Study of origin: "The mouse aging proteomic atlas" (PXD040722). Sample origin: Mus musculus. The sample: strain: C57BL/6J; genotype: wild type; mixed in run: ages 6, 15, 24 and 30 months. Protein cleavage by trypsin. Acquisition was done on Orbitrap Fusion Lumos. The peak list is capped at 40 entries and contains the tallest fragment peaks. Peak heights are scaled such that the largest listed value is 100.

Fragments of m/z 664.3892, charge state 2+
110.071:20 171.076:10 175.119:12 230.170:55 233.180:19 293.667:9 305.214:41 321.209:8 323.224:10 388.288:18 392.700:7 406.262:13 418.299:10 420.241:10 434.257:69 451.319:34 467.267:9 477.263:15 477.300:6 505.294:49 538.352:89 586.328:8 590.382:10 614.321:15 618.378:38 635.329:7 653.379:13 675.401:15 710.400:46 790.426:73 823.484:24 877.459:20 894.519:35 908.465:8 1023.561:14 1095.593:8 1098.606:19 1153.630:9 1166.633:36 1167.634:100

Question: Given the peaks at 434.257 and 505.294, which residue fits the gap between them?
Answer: Subtraction gives 71.037, which matches the residue mass of alanine (A) (71.037).

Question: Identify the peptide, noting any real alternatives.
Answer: [+304.2071]-EALGDSK[+304.2071] - confident

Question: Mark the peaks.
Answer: 538.35 is y2; 790.43 is b5; 434.26 is b1; 505.29 is b2; 710.40 is y4; 305.21 is whole tag; 618.38 is b3; 894.52 is y6; 451.32 is y1; 823.48 is y5; 877.46 is b6; 675.40 is b4; 653.38 is y3; 406.26 is a1; 590.38 is a3; 477.30 is a2

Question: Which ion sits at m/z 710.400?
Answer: That's y4 at m/z 710.400, in other words the last 4 residues (GDSK), charge 1+.